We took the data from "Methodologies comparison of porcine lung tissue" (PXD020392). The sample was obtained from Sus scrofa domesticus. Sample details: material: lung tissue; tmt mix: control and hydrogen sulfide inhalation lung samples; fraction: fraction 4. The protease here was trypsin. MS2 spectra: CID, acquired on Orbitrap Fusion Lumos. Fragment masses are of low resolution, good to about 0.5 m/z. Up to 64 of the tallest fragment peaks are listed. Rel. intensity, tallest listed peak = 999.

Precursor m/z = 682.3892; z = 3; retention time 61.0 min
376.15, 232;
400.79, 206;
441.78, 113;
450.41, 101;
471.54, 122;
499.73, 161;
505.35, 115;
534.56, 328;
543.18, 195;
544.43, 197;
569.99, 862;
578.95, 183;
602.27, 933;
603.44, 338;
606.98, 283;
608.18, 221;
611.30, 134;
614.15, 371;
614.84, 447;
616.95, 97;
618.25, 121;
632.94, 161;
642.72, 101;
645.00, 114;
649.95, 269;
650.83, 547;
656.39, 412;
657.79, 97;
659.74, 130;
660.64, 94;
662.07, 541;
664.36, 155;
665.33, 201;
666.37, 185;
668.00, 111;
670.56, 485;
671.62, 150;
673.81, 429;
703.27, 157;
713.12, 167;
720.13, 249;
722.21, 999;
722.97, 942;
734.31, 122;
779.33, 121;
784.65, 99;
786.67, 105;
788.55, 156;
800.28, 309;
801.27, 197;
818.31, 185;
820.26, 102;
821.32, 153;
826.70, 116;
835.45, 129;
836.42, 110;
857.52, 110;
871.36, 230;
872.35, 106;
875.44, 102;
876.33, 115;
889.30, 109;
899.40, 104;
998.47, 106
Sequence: (tmt)-LQEISVVSAADTPEK(tmt), 99%
Mods: a TMT 6/10/11-plex tag on the N-terminus and a TMT 6/10/11-plex tag on K15 | Formula: C84[13C]8H155N19[15N]2O30 | Error: -0.0 ppm | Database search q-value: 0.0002 | Measured neutral mass: 2044.146 Da
Ions assigned:
376.15, 232 "y1";
400.79, 206 "none";
441.78, 113 "none";
450.41, 101 "none";
471.54, 122 "none";
499.73, 161 "b7^2";
505.35, 115 "y2";
534.56, 328 "none";
543.18, 195 "b8^2";
544.43, 197 "none";
569.99, 862 "b9-18^2";
578.95, 183 "b9^2";
602.27, 933 "y3";
603.44, 338 "y3 iso1";
606.98, 283 "none";
608.18, 221 "none";
611.30, 134 "none";
614.15, 371 "b10^2";
614.84, 447 "none";
616.95, 97 "none";
618.25, 121 "none";
632.94, 161 "none";
642.72, 101 "none";
645.00, 114 "none";
649.95, 269 "none";
650.83, 547 "none";
656.39, 412 "none";
657.79, 97 "none";
659.74, 130 "none";
660.64, 94 "none";
662.07, 541 "none";
664.36, 155 "none";
665.33, 201 "none";
666.37, 185 "none";
668.00, 111 "none";
670.56, 485 "none";
671.62, 150 "none";
673.81, 429 "none";
703.27, 157 "y4";
713.12, 167 "none";
720.13, 249 "none";
722.21, 999 "b12^2";
722.97, 942 "none";
734.31, 122 "none";
779.33, 121 "none";
784.65, 99 "none";
786.67, 105 "none";
788.55, 156 "none";
800.28, 309 "b5";
801.27, 197 "b5 iso1";
818.31, 185 "y5";
820.26, 102 "none";
821.32, 153 "none";
826.70, 116 "none";
835.45, 129 "b14^2";
836.42, 110 "none";
857.52, 110 "none";
871.36, 230 "y6-18 or a6";
872.35, 106 "none";
875.44, 102 "none";
876.33, 115 "none";
889.30, 109 "y6";
899.40, 104 "b6";
998.47, 106 "b7"